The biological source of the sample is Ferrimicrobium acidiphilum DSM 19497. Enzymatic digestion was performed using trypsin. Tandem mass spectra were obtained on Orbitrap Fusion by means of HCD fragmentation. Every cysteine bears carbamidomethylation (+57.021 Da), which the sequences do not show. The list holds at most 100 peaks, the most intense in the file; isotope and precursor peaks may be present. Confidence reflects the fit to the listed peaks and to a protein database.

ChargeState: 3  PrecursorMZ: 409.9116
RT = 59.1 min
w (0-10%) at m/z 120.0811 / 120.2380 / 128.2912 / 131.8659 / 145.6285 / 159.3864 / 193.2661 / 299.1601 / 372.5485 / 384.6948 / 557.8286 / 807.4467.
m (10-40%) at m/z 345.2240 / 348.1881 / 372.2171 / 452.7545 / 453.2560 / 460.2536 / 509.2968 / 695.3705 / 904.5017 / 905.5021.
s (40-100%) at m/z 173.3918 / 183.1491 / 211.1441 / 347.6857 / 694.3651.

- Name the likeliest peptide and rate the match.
  * IPLPLPHDGLR	99%

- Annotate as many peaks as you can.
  {"183.1491": "a2", "211.1441": "b2", "299.1601": "y5++", "345.2240": "y3", "347.6857": "y6++", "348.1881": "y6++ M+1", "372.2171": "y10+++", "372.5485": "y10+++ M+1", "452.7545": "y8++", "453.2560": "y8++ M+1", "460.2536": "y4", "509.2968": "y9++", "557.8286": "y10++", "694.3651": "y6", "695.3705": "y6 M+1", "807.4467": "y7", "904.5017": "y8", "905.5021": "y8 M+1"}